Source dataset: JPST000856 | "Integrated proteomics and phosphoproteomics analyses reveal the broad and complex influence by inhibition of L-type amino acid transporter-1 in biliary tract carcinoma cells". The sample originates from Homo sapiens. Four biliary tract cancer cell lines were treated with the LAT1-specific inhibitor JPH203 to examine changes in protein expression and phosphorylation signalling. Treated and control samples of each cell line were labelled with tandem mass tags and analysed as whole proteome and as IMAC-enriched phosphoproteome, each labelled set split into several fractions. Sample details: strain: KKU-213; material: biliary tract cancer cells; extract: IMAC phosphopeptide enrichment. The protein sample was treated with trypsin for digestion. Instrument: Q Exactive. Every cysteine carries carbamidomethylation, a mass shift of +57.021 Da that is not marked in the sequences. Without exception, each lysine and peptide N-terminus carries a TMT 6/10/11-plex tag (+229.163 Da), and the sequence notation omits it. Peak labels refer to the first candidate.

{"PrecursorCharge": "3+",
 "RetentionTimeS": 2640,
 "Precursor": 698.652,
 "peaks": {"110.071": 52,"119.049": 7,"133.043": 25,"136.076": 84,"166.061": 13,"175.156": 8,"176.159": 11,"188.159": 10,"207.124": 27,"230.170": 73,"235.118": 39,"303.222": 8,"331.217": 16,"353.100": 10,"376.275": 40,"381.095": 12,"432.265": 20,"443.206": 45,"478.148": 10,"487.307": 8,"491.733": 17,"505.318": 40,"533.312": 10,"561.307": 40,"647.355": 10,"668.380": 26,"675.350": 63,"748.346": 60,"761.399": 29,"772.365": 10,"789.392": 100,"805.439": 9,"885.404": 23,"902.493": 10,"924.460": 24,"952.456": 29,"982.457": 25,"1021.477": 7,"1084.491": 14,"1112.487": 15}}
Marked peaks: 376.275 y1 | 505.318 y2 | 748.346 y3 | 885.404 y4 | 443.206 y4++ | 982.457 y5 | 491.733 y5++ | 331.217 b1 | 432.265 b2 | 561.307 b3 | 675.350 b4 | 789.392 b5 | 952.456 b6 | 1112.487 b7 | 487.307 y2-H2O | 772.365 b5-NH3 | 303.222 a1 | 533.312 a3 | 647.355 a4 | 761.399 a5 | 924.460 a6 | 1084.491 a7 | 207.124 internal-PH-CO | 235.118 internal-PH | 353.100 internal-HY(+79.97)-CO | 381.095 internal-HY(+79.97) | 478.148 internal-PHY(+79.97) | 110.071 H immonium | 133.043 C(cam) immonium | 136.076 Y immonium | 230.170 intact tag
Best match: TTENNYCPHY(+79.97)EK
Confidence in the match: 99%
Modifications: phosphorylation on Y10 | Elemental formula: C82[13C]8H135N20[15N]2O31PS | Share of listed intensity explained: 91% | Bond coverage: 11 of 11 | From protein: Ephrin-B1 (EFNB1, P98172) | Position in protein: 308-319 | Species: Homo sapiens | Order not shown by the fragments: none